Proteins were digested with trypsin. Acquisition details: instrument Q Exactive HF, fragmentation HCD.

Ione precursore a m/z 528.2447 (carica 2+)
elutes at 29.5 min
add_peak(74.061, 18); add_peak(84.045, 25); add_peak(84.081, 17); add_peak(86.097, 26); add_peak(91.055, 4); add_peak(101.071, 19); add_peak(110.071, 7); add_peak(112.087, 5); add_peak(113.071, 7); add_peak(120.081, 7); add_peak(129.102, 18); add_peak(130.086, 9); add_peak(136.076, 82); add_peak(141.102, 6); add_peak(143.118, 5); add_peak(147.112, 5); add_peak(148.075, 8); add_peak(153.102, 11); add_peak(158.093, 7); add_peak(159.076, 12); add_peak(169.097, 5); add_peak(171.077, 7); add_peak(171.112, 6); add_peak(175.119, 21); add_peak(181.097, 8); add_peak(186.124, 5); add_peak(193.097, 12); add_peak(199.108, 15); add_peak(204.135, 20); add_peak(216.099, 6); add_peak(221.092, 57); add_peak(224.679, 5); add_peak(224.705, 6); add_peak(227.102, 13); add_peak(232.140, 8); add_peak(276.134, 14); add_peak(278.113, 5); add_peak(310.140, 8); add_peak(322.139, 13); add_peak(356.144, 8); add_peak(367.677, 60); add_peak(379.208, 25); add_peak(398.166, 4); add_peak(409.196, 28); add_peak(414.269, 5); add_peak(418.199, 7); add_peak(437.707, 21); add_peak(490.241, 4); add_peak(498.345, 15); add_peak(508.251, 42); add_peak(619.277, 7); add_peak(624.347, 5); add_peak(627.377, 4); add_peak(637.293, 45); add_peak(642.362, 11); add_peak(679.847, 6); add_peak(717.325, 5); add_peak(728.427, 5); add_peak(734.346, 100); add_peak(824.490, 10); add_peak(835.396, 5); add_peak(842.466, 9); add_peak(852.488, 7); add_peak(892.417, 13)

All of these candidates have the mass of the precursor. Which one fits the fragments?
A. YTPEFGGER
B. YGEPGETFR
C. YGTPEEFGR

Result: C, YGTPEEFGR. Matches among the b and y ions: 3 for A, 5 for B and 12 for C.

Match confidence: confident
Peak labels:
* 74.061 = T immonium
* 84.045 = E-H2O immonium
* 112.087 = R-NH3 immonium
* 120.081 = F immonium
* 136.076 = Y immonium
* 158.093 = y1-NH3
* 159.076 = GT internal
* 171.112 = TP-CO internal
* 175.119 = y1
* 181.097 = TP-H2O internal
* 193.097 = a2
* 199.108 = TP internal
* 221.092 = b2
* 227.102 = PE internal
* 232.140 = y2
* 322.139 = b3
* 356.144 = PEE internal
* 367.677 = y6++
* 379.208 = y3
* 409.196 = y7-H2O++
* 418.199 = y7++
* 437.707 = y8-H2O++
* 490.241 = y4-H2O
* 508.251 = y4
* 619.277 = y5-H2O
* 637.293 = y5
* 717.325 = y6-NH3
* 734.346 = y6
* 835.396 = y7
* 892.417 = y8